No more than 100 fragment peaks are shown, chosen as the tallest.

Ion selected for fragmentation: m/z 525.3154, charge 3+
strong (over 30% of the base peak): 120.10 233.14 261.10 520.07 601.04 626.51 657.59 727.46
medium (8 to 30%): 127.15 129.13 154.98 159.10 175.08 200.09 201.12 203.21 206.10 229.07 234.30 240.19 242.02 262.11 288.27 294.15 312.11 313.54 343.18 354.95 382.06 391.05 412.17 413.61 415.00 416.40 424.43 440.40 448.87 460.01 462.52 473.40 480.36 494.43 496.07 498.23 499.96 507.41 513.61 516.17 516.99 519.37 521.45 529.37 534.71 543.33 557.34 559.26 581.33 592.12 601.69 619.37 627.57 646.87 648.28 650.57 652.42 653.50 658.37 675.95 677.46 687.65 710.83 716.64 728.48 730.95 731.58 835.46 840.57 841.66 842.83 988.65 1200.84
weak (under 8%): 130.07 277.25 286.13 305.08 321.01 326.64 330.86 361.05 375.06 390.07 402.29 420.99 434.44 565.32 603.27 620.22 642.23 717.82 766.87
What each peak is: 233.14 a2, 657.59 y12^2, 626.51 y5, 120.10 immonium F, 601.04 y11^2, 727.46 y6, 261.10 b2, 175.08 y1, 499.96 y9^2, 543.33 y10^2, 424.43 b8^2, 730.95 y13^2, 1200.84 y11, 529.37 y4, 728.48 y6 13C, 840.57 y7, 627.57 y5 13C, 519.37 p-H2O^3, 416.40 y3, 286.13 y2-NH3, 420.99 y7^2
Assignment: LFLDSGTLTPLLKR, firm, 99%
Modified residues: none; Chemical formula: C73H124N18O20; Monoisotopic mass: 1572.9239 Da; Cleavages seen: 11 of 13; Protein's organism: Methylorubrum extorquens; Residues whose order the peaks leave open: G6-T7, L12-K13

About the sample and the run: Organism: Methylorubrum extorquens PA1. Recorded for this sample: strain: PA1; material: bacterial cells; setting: in planta (Arabidopsis thaliana phyllosphere). Protease used: trypsin. Spectra from Orbitrap Fusion, fragmentation method HCD. Low-resolution MS/MS; allow 0.5 m/z on fragment masses.